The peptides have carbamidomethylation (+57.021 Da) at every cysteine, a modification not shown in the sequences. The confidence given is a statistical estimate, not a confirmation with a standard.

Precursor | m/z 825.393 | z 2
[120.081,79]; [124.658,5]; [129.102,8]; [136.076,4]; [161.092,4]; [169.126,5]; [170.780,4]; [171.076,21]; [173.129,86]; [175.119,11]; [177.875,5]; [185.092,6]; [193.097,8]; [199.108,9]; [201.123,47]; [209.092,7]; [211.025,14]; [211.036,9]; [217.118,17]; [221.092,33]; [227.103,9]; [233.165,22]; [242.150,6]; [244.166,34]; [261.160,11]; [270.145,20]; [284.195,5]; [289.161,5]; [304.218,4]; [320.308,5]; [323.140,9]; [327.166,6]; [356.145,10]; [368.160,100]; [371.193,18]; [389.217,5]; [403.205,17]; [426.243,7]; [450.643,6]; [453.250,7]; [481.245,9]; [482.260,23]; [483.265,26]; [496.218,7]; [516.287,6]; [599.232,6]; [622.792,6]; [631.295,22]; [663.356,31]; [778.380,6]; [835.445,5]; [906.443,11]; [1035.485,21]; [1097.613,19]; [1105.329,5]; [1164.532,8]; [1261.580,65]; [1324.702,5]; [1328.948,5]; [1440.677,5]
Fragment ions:
Imm-F 120.081
a(2) 173.129
y(1) 175.119
int TP 199.108
b(2) 201.123
int PE-H2O 209.092
int PE 227.103
int FI-CO 233.165
int FI 261.160
b(3)-H2O 270.145
y(2) 289.161
int PEE 356.145
b(4)-H2O 371.193
y(3) 403.205
y(4) 516.287
int PEEQD 599.232
y(10) 2+ 631.295
y(5) 663.356
y(6) 778.380
y(7) 906.443
y(8) 1035.485
y(9) 1164.532
y(10) 1261.580
Interpretation: SISTPEEQDFINNR
Confidence in the match: 99%
Modified residues: none
Elemental formula: C69H108N20O27
Source protein: Brevican core protein (BCAN, Q96GW7)
Protein's organism: Homo sapiens
Termini: one end was not made by the enzyme
Order not fixed by the main ion series: S1-I2, S3-T4

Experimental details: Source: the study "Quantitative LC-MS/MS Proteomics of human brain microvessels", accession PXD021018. Sample source (organism): Homo sapiens. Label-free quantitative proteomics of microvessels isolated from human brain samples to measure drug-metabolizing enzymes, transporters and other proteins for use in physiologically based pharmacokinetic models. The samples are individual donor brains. Sample details: material: brain microvessels; extract: tryptic peptides (FASP). For digestion, trypsin was used. Setup: Q Exactive HF, HCD.